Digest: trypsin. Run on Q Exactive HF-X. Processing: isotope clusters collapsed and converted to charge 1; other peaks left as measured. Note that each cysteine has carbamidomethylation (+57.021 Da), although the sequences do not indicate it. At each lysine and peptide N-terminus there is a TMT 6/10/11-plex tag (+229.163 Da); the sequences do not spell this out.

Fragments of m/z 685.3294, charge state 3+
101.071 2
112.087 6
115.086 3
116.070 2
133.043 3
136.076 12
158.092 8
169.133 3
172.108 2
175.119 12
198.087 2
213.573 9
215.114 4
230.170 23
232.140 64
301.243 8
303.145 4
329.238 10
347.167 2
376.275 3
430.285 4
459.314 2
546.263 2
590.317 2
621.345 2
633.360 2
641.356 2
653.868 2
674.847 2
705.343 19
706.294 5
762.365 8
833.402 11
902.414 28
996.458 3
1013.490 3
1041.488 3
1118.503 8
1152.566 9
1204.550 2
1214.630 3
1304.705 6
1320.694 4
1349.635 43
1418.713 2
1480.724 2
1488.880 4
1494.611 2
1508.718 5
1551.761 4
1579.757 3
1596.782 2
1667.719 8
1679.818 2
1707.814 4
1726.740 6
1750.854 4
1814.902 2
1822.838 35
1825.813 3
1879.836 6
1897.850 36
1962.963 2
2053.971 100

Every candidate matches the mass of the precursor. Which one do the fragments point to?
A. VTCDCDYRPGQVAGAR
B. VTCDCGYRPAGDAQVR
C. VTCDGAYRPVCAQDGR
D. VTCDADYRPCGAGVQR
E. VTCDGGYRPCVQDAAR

C = VTCDGAYRPVCAQDGR. The counts of b and y ions that match are 7 for A, 7 for B, 20 for C, 7 for D and 8 for E.

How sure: 99%
What each peak is:
101.071: imm Q
112.087: imm R-NH3
133.043: imm C(cam)
136.076: imm Y
158.092: y1-NH3
175.119: y1
215.114: y2-NH3
230.170: cleaved tag
232.140: y2
301.243: a1
329.238: b1
347.167: y3
430.285: b2
546.263: y5
590.317: b3
674.847: b10^2
705.343: b4
706.294: y6
762.365: b5
833.402: b6
902.414: y8
996.458: b7
1041.488: y9-NH3
1152.566: b8
1204.550: y10-NH3
1349.635: y12
1480.724: a11
1508.718: b11
1551.761: a12
1579.757: b12
1679.818: a13
1707.814: b13
1822.838: b14
2053.971: precursor